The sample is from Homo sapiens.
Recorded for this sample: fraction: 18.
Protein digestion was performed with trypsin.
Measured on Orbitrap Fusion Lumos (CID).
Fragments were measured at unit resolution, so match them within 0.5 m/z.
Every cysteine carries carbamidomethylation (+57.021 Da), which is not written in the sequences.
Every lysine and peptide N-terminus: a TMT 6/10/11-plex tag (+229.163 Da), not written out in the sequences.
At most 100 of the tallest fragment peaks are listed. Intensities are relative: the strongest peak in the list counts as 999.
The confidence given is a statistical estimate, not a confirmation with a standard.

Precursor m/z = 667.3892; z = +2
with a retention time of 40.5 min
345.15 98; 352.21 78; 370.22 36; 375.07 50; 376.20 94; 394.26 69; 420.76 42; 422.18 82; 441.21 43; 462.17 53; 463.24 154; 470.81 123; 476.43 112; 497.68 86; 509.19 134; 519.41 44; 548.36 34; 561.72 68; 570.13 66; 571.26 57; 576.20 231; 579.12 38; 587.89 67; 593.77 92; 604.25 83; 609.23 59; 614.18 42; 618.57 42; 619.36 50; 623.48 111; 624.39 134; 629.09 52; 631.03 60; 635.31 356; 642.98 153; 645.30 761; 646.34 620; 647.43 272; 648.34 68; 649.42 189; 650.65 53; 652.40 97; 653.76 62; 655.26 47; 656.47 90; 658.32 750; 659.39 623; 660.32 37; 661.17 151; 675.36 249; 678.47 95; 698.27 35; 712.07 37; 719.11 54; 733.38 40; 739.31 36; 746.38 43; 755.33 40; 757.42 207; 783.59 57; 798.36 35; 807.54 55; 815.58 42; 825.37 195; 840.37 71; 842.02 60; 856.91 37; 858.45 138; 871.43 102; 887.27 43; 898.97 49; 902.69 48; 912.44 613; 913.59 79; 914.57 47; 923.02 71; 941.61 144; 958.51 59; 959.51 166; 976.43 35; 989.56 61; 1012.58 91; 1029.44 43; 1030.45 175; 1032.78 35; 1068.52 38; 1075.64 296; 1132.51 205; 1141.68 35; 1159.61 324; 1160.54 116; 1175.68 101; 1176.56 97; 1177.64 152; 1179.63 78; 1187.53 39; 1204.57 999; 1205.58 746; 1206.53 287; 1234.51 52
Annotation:
| m/z | ion |
|---|---|
| 376.20 | y1 +K |
| 463.24 | y2 +S |
| 659.39 | y4 +PV |
| 815.58 | y6 +GV |
| 989.56 | y8 +SS |
| 345.15 | b1 +D |
| 519.41 | b3 +SS |
| 576.20 | b4 +G |
| 675.36 | b5 +V |
| 871.43 | b7 +PV |
| 958.51 | b8 +S |
| 658.32 | prec-H2O 2+ |
| 660.32 | y4 isotope |
Call: DSSGVPVSK
Estimated probability: 0.90
Next best: -
Molecular formula: C52[13C]8H102N12[15N]2O19; Monoisotopic mass: 1332.7655 Da; Precursor mass error: -1.2 ppm; Matched intensity: 18%; Bonds covered: 6 of 8; Neutral mass: 1332.764 Da; Order not shown by the fragments: P6-V7